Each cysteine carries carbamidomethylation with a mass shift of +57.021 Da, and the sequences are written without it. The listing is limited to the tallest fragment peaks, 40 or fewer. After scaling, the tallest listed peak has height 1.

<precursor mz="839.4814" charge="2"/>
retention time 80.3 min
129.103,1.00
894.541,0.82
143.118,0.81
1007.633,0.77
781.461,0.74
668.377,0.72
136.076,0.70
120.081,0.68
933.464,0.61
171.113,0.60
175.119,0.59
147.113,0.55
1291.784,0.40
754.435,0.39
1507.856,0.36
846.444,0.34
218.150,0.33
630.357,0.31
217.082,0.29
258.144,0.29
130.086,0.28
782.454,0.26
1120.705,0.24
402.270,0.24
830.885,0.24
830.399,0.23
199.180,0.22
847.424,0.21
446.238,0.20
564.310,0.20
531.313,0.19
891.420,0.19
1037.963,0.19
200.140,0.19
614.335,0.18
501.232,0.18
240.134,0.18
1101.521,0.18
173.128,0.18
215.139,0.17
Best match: AVSEGNLLLLHEALAK
Probability: 99%
Not ruled out: none in contention
Modified residues: none; Bonds covered: 12 of 15; Protein: PCI domain-containing protein 2 (PCID2, Q5JVF3); Residues: 285-300; Organism: Homo sapiens; Order not shown by the fragments: A1-V2, G5-N6, A13-L14
Fragment ions: 147.113 [y(1)], 218.150 [y(2)], 402.270 [y(4)], 531.313 [y(5)], 668.377 [y(6)], 781.461 [y(7)], 894.541 [y(8)], 1007.633 [y(9)], 1120.705 [y(10)], 1291.784 [y(12)], 1507.856 [y(14)], 754.435 [y(14)^2+], 171.113 [b(2)], 258.144 [b(3)], 129.103 [y(1)-H2O], 130.086 [y(1)-NH3], 200.140 [y(2)-H2O], 240.134 [b(3)-H2O], 143.118 [a(2)], 217.082 [internal SE]

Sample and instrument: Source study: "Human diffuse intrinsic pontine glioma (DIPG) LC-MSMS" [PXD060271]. Sample organism: Homo sapiens. Protease: trypsin. Note that the data were acquired on Q Exactive HF with HCD fragmentation.